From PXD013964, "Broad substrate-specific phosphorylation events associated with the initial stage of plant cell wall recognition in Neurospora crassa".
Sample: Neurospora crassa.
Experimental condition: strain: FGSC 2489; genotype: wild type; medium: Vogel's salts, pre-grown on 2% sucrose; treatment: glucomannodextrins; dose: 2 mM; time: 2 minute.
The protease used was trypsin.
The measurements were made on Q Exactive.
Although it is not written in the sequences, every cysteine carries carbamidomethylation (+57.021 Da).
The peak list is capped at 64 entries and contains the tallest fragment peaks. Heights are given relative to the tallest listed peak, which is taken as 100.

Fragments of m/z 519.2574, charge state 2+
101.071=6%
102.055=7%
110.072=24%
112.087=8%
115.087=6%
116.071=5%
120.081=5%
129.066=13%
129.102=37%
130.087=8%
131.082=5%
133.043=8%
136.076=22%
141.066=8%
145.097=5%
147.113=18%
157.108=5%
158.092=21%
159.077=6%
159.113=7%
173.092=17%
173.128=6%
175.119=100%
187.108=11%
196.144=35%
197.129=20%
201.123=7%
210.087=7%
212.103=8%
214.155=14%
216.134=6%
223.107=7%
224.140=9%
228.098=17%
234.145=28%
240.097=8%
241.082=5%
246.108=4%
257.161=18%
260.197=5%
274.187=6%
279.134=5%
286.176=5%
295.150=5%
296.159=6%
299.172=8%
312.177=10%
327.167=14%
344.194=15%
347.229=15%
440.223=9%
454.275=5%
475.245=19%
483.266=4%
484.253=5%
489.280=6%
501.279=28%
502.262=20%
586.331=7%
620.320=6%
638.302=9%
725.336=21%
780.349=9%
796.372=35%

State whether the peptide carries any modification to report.
No, there is none to report.

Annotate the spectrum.
y1 = 175.119 | y6 = 796.372 | immonium H = 110.072 | immonium Y = 136.076 | y1-NH3 = 158.092 | y5 = 725.336 | y3 = 475.245 | a2 = 214.155 | y2 = 312.177 | y4 = 638.302 | b2-H2O = 224.140 | immonium R-NH3 = 112.087 | a1 = 101.071 | b3-NH3 = 296.159 | y1-H2O = 157.108 | y2-NH3 = 295.150

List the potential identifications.
QLASYYHR - fairly high, 90%

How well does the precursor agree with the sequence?
Computed m/z 519.2618, giving -8.5 ppm error.

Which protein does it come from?
26S proteasome regulatory subunit rpn-1 (rpn-1, Q7S8R8), residues 739 to 746.

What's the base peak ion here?
What appears at m/z 175.119 is y1, namely the last residue (R), charge 1+.